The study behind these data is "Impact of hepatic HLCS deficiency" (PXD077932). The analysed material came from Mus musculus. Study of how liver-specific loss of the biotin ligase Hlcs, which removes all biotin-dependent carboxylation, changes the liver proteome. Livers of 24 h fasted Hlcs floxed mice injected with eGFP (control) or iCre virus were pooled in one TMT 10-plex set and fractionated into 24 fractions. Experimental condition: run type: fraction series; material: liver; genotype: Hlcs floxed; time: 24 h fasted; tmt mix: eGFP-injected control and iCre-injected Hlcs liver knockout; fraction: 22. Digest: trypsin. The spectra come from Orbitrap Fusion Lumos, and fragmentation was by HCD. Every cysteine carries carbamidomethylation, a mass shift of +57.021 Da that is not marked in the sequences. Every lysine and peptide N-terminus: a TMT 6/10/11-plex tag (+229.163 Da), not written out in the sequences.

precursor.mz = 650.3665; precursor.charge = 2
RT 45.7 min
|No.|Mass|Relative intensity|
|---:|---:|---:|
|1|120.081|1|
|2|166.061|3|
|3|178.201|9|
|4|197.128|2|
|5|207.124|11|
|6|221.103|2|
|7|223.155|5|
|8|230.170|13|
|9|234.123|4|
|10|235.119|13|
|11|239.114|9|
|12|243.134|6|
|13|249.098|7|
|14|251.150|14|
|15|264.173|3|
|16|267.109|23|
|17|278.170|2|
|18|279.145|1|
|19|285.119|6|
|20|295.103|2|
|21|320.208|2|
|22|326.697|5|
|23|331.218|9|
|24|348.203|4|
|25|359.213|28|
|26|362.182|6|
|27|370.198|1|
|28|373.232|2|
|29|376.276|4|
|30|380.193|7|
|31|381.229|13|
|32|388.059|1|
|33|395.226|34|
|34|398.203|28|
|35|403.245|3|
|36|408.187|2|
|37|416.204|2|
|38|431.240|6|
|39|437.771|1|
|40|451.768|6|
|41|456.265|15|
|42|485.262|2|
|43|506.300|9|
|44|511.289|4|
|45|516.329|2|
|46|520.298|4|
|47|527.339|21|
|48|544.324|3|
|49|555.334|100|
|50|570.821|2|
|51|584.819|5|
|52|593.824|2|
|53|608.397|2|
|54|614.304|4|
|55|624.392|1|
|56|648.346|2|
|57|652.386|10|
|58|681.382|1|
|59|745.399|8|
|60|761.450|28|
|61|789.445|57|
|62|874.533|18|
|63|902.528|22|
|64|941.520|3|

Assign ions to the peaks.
{"y3 +HEL": 398.203, "y4 +L": 511.289, "y5 +H": 648.346, "y6 +P": 745.399, "y8 +PV": 941.520, "b1 +E": 359.213, "b2 +P": 456.265, "b3 +V": 555.334, "b4 +P": 652.386, "b5 +H": 789.445, "b5++": 395.226, "b6 +L": 902.528, "b6++": 451.768, "b7++ +H": 520.298, "b8++ +E": 584.819, "y2-H2O": 243.134, "y3-H2O": 380.193, "a1": 331.218, "a3": 527.339, "a4": 624.392, "a5": 761.450, "a6": 874.533, "int PV": 197.128, "int PH-CO": 207.124, "int HL-CO": 223.155, "int PH": 235.119, "int HE-CO": 239.114, "int HE-H2O": 249.098, "int HL": 251.150, "int HE": 267.109, "int PHL": 348.203, "int PVPH": 431.240, "int PHLH": 485.262, "int PVPHL": 544.324, "int PHLHE": 614.304, "int PVPHLH": 681.382, "intact tag": 230.170}

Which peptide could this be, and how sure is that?
EPVPHLHEL (prob. 0.99)

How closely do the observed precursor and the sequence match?
m/z calculated: 650.3666. Resulting error: -0.1 ppm.

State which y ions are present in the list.
y3, y4, y5, y6 and y8.

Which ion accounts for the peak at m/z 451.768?
The annotation at m/z 451.768 is b6++, which stands for the first 6 residues (EPVPHL), charge 2+.